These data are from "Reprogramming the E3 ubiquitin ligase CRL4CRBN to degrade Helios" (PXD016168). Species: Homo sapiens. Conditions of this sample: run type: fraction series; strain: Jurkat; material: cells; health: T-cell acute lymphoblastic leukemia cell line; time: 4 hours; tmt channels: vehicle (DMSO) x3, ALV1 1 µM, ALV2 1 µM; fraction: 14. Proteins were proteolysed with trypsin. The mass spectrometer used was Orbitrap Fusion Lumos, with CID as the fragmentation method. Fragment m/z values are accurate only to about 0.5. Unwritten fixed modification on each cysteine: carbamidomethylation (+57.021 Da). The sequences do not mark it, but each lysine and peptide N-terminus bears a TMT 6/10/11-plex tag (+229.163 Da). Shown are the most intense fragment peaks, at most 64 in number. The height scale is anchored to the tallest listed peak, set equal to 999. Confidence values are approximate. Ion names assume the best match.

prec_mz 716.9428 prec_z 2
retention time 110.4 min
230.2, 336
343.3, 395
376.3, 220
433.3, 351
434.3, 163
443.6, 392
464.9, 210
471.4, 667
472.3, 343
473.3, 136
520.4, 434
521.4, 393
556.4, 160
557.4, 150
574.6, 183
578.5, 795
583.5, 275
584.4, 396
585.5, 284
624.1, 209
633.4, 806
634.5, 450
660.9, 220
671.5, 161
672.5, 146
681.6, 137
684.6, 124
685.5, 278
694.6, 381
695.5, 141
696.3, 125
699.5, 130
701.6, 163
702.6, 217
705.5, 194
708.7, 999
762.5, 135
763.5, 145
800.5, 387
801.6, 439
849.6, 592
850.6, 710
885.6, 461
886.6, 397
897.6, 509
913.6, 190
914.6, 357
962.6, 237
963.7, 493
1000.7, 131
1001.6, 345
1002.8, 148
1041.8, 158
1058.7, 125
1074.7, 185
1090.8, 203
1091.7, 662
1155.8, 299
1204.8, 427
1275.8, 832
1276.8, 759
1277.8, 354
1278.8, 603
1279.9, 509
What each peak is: 343.3 b1, 376.3 y1, 433.3 y2, 471.4 b2, 520.4 y3, 556.4 a3, 584.4 b3, 633.4 y4, 671.5 b4, 762.5 y5, 800.5 b5, 849.6 y6, 913.6 b6, 962.6 y7, 1000.7 b7, 1090.8 y8
Plausible peptides:
  LQISELSGK, probability 0.99
Elemental formula: C58[13C]8H115N13[15N]2O19
Error: +0.5 ppm
Backbone bonds with an ion: 8 of 8
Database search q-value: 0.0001
Measured neutral mass: 1431.871 Da